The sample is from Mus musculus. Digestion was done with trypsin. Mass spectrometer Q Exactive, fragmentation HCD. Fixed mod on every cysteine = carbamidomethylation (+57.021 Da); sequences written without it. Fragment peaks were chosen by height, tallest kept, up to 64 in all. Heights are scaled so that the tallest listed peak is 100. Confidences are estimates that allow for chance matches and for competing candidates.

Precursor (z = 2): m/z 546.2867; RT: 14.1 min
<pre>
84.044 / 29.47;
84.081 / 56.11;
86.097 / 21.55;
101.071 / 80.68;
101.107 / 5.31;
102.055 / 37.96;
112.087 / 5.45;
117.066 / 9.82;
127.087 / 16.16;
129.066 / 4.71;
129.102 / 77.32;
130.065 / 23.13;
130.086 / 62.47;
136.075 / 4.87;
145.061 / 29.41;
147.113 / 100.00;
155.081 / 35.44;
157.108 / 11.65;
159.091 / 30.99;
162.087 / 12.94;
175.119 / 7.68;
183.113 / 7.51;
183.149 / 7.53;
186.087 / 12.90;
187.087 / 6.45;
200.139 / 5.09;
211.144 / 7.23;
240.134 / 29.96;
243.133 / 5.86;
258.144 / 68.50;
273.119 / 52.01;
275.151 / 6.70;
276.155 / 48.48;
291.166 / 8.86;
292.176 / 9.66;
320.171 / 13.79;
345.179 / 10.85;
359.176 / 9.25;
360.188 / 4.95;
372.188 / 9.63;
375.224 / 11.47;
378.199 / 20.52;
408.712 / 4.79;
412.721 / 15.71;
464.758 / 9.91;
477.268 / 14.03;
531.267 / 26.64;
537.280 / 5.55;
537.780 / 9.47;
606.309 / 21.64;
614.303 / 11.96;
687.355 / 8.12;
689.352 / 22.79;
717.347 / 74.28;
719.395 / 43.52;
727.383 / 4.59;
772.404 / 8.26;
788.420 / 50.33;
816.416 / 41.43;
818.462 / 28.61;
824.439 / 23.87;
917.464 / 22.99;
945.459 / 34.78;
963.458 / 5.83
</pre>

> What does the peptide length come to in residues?
9 residues in total.

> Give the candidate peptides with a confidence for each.
1) RYPGGWVEK (prob. 99%)

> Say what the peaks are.
147.113 = y1, 129.102 = y1-18, 717.347 = b6, 258.144 = y2-18, 130.086 = y1-17, 84.081 = imm(K-17), 788.420 = a7, 276.155 = y2, 816.416 = b7, 102.055 = imm(E), 945.459 = b8, 159.091 = imm(W), 84.044 = imm(E-18), 531.267 = b5, 917.464 = a8, 689.352 = a6, 320.171 = b2, 375.224 = y3, 292.176 = a2, 359.176 = b6^2+, 772.404 = y7, 537.280 = parent-18^2+, 112.087 = imm(R-17), 101.107 = imm(K), 136.075 = imm(Y), 408.712 = b7^2+

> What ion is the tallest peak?
The ion at m/z 147.113 is y1, corresponding to the last residue (K), charge 1+.

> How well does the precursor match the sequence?
Referenced to the computed m/z of 546.2853, the error is +2.6 ppm.

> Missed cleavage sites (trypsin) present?
Yes: after R1 (1 in all).

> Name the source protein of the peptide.
Sodium/potassium-transporting ATPase subunit alpha-2 (Atp1a2, Q6PIE5), residues 1008 to 1016.